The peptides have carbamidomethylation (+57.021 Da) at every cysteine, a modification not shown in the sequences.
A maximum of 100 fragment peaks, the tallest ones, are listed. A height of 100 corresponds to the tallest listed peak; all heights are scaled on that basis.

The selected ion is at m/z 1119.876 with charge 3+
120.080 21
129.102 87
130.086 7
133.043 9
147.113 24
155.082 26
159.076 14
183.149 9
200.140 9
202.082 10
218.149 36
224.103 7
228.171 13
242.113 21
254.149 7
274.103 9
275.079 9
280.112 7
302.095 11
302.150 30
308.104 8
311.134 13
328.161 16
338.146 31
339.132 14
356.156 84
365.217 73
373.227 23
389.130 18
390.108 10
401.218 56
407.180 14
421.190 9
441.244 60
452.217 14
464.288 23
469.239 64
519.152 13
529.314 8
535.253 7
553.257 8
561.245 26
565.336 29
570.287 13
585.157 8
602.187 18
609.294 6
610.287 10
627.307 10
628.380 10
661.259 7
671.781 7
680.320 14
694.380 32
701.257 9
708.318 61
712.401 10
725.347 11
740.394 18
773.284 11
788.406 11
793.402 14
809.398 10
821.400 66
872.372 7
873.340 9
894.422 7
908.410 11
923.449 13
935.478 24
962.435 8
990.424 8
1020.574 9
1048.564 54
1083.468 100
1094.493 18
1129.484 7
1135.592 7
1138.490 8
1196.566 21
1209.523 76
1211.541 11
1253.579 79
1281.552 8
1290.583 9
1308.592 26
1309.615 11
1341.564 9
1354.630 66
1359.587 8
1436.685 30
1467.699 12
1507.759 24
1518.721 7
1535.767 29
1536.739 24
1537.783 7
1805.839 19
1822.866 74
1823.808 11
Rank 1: KVPGFVCFISADDVPGSNITGICNDETVFAK, probability 99%
Modified residues: only the fixed ones; Calculated mass: 3356.6057 Da; Matched intensity: 64%; Cleavages seen: 22 of 30; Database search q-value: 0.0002; Precursor neutral mass: 3356.606 Da
Peaks accounted for:
147.113 → y1
218.149 → y2
365.217 → y3
464.288 → y4
565.336 → y5
694.380 → y6
809.398 → y7
923.449 → y8
1083.468 → y9
1196.566 → y10
1253.579 → y11
1354.630 → y12
1467.699 → y13
1822.866 → y17
228.171 → b2
529.314 → b5
628.380 → b6
788.406 → b7
935.478 → b8
1048.564 → b9
1135.592 → b10
1436.685 → b13
1535.767 → b14
129.102 → y1-H2O
130.086 → y1-NH3
200.140 → y2-H2O
725.347 → y13-H2O(2+)
1805.839 → y17-NH3
1518.721 → b14-NH3
1020.574 → a9
1507.759 → a14
224.103 → internal PGS-H2O
242.113 → internal PGS
254.149 → internal VPG
274.103 → internal SAD
302.150 → internal PGF
356.156 → internal PGSN
389.130 → internal SADD
390.108 → internal CND
401.218 → internal VPGF
421.190 → internal CFI
469.239 → internal PGSNI
519.152 → internal CNDE
561.245 → internal PGFVC
570.287 → internal PGSNIT
708.318 → internal PGFVCF
120.080 → imm(F)
133.043 → imm(C(cam))

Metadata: Conditions of this sample: material: cells. Digestion was done with trypsin. Instrument: Orbitrap Fusion Lumos.